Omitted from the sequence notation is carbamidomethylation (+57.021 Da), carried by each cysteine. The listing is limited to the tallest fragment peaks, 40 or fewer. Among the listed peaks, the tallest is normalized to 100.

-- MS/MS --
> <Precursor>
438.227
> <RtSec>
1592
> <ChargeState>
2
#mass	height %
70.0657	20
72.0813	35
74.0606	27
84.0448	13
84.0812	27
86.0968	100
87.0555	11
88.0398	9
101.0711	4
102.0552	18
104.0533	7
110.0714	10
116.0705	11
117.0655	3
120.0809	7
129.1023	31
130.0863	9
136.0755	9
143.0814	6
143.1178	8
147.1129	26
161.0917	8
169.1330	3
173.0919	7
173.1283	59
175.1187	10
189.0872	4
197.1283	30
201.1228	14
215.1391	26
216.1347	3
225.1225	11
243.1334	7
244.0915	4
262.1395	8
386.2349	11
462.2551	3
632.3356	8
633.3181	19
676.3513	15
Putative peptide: KDGAEIDK - moderate; or ELGNSLDK - very low
The evidence is split between these peptides.
Annotated peaks (top candidate):
- immonium E-H2O, 84.0448
- immonium K-NH3, 84.0812
- immonium L/I, 86.0968
- immonium D, 88.0398
- immonium E, 102.0552
- y1-H2O+, 129.1023
- y1-NH3+, 130.0863
- y1+, 147.1129
- a2+, 216.1347
- int. DGA, 244.0915
- y2+, 262.1395
- y6+, 632.3356

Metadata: Organism of origin: Homo sapiens. The proteins were cleaved with trypsin. Setup: Q Exactive Plus, HCD.